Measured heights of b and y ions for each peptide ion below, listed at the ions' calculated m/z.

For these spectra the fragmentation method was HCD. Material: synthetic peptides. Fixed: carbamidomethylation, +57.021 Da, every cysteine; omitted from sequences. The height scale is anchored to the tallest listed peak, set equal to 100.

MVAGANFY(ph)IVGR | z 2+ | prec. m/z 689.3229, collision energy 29
(175.119, 12) y_1; (231.116, 48) b_2
(232.140, 25) y_2; (302.153, 15) b_3
(331.209, 11) y_3; (359.175, 7) b_4
(417.699, 3) y_6++; (430.212, 2) b_5
(444.293, 9) y_4; (474.721, 8) y_7++
(538.750, 3) y_9++; (574.268, 31) y_10++
(623.803, 3) y_11++; (687.323, 44) y_5
(834.391, 43) y_6; (948.434, 54) y_7
(1019.471, 19) y_8; (1076.492, 69) y_9
(1147.530, 100) y_10; (1246.598, 7) y_11

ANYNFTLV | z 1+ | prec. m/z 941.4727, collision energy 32
(186.087, 100) b_2; (231.170, 18) y_2
(332.218, 11) y_3; (349.151, 71) b_3
(463.194, 59) b_4; (610.262, 82) b_5
(711.310, 29) b_6

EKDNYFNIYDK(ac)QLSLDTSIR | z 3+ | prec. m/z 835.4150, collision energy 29
(175.119, 6) y_1; (288.203, 3) y_2
(373.172, 1) b_3; (375.235, 5) y_3
(476.283, 30) y_4; (487.215, 3) b_4
(591.310, 30) y_5; (601.841, 5) y_10++
(650.278, 3) b_5; (704.394, 27) y_6
(736.838, 2) b_11++; (791.426, 100) y_7
(797.346, 6) b_6; (800.868, 3) b_12++
(857.410, 1) b_13++; (904.510, 63) y_8
(911.389, 8) b_7; (1024.473, 14) b_8
(1032.568, 26) y_9; (1187.537, 5) b_9
(1202.674, 6) y_10; (1302.564, 10) b_10
(1317.701, 12) y_11; (1472.669, 2) b_11
(1480.764, 4) y_12

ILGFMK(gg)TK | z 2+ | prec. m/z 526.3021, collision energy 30
(147.113, 2) y_1; (227.175, 22) b_2
(248.160, 2) y_2; (284.197, 6) b_3
(384.707, 2) y_5++; (469.760, 6) y_7++
(490.298, 8) y_3; (621.339, 14) y_4
(768.407, 9) y_5; (825.429, 100) y_6
(938.513, 22) y_7

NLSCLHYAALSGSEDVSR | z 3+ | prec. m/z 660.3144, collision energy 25
(175.119, 2) y_1; (228.134, 15) b_2
(262.151, 2) y_2; (418.691, 11) y_8++
(475.233, 4) y_9++; (476.246, 11) y_4
(480.224, 3) b_8++; (515.742, 9) b_9++
(572.284, 7) b_10++; (605.289, 9) y_5
(615.800, 8) b_11++; (692.321, 14) y_6
(696.331, 4) y_13++; (749.342, 37) y_7
(832.888, 7) y_15++; (836.374, 50) y_8
(876.404, 100) y_16++; (949.458, 7) y_9
(1020.496, 8) y_10; (1030.477, 28) b_9
(1091.533, 4) y_11; (1143.562, 10) b_10
(1254.596, 4) y_12

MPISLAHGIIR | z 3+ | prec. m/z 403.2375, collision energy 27
(175.119, 9) y_1; (229.101, 3) b_2
(288.203, 6) y_2; (298.187, 32) y_5++
(333.706, 18) y_6++; (342.185, 3) b_3
(390.248, 12) y_7++; (401.287, 5) y_3
(433.764, 100) y_8++; (458.309, 48) y_4
(490.306, 49) y_9++; (538.832, 72) y_10++
(595.367, 36) y_5; (666.405, 33) y_6
(779.489, 16) y_7; (866.521, 68) y_8
(979.605, 10) y_9

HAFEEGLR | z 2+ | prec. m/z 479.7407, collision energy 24
(175.119, 7) y_1; (209.103, 100) b_2
(345.224, 10) y_3; (356.172, 7) b_3
(474.267, 11) y_4; (485.214, 6) b_4
(603.310, 16) y_5; (614.257, 5) b_5
(671.278, 2) b_6; (750.378, 98) y_6
(784.362, 4) b_7; (821.415, 58) y_7

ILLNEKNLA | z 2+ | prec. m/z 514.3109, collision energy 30
(203.139, 8) y_2; (227.175, 100) b_2
(317.182, 2) y_3; (340.259, 5) b_3
(401.227, 7) y_7++; (413.245, 5) b_7++
(445.277, 14) y_4; (454.302, 2) b_4
(457.769, 4) y_8++; (469.787, 2) b_8++
(574.320, 13) y_5; (583.345, 2) b_5
(688.362, 39) y_6; (711.440, 4) b_6
(801.446, 74) y_7; (825.483, 27) b_7
(914.531, 16) y_8; (938.567, 3) b_8

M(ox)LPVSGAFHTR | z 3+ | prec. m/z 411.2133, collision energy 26
(175.119, 4) y_1; (207.116, 4) y_3++
(261.127, 19) b_2; (276.167, 8) y_2
(280.651, 4) y_4++; (316.169, 1) y_5++
(344.680, 4) y_6++; (388.196, 25) y_7++
(413.226, 13) y_3; (437.730, 13) y_8++
(486.257, 88) y_9++; (542.799, 4) y_10++
(560.294, 12) y_4; (631.331, 4) y_5
(688.353, 16) y_6; (775.385, 100) y_7
(874.453, 17) y_8

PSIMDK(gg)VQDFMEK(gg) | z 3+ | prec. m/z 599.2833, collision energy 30
(185.092, 47) b_2; (261.156, 100) y_1
(298.176, 37) b_3; (390.198, 35) y_2
(393.694, 10) b_6++; (443.229, 20) b_7++
(507.258, 8) b_8++; (521.239, 40) y_3
(544.244, 39) b_5; (564.771, 23) b_9++
(638.306, 11) b_10++; (668.307, 23) y_4
(749.837, 11) y_10++; (768.347, 10) b_12++
(783.334, 31) y_5; (786.381, 37) b_6
(885.450, 21) b_7; (911.393, 22) y_6
(1013.508, 18) b_8; (1128.535, 8) b_9

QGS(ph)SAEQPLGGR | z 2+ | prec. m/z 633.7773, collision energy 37
(175.119, 10) y_1; (186.087, 5) b_2
(232.140, 5) y_2; (289.162, 25) y_3
(353.086, 2) b_3; (402.246, 8) y_4
(499.299, 100) y_5; (627.357, 31) y_6
(756.400, 37) y_7; (827.437, 17) y_8
(914.469, 14) y_9

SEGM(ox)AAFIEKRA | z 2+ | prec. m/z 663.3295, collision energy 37
(217.082, 40) b_2; (246.156, 18) y_2
(274.103, 68) b_3; (374.251, 69) y_3
(382.227, 6) y_6++; (417.745, 5) y_7++
(421.139, 13) b_4; (453.264, 8) y_8++
(492.176, 3) b_5; (503.294, 48) y_4
(526.781, 4) y_9++; (555.292, 10) y_10++
(563.213, 2) b_6; (616.378, 50) y_5
(763.446, 100) y_6; (834.483, 90) y_7
(905.520, 76) y_8; (1052.556, 2) y_9
(1109.577, 8) y_10